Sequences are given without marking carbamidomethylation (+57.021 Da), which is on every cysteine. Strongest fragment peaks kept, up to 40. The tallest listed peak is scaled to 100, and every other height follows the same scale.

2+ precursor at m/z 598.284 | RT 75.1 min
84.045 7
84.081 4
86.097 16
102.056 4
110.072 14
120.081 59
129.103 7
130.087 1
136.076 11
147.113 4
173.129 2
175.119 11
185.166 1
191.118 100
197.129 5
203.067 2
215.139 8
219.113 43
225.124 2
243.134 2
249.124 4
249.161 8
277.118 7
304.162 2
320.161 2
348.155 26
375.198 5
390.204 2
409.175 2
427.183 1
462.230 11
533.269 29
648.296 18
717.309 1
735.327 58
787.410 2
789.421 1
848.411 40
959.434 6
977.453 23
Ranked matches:
#1 AFELSDASAER (confidence 0.99)
Modifications: none
Formula: C50H78N14O20
Calculated mass: 1194.5517 Da
Bonds covered: 9 of 10
From protein: Aconitate hydratase B (acnB, P56418)
Location: 583-593
Organism: Helicobacter pylori
Precursor neutral mass: 1194.553 Da
Order not shown by the fragments: A1-F2
Assigned peaks:
  84.045 E-18 immonium
  86.097 L/I immonium
  102.056 E immonium
  120.081 F immonium
  175.119 y1
  191.118 a2
  203.067 int(SD)
  215.139 int(EL-28)
  219.113 b2
  225.124 int(EL-18)
  243.134 int(EL)
  249.124 int(FE-28)
  277.118 int(FE)
  304.162 y2
  320.161 a3
  348.155 b3
  375.198 y3
  390.204 int(FEL)
  462.230 y4
  533.269 y5
  648.296 y6
  717.309 y7-18
  735.327 y7
  848.411 y8
  959.434 y9-18
  977.453 y9

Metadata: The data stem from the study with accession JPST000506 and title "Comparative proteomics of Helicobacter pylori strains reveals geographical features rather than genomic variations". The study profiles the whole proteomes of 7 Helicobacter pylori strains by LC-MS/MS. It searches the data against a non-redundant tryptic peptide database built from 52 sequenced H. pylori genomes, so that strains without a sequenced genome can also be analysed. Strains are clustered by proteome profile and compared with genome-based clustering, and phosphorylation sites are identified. Experimental condition: organism: Helicobacter pylori. Proteins were digested with trypsin.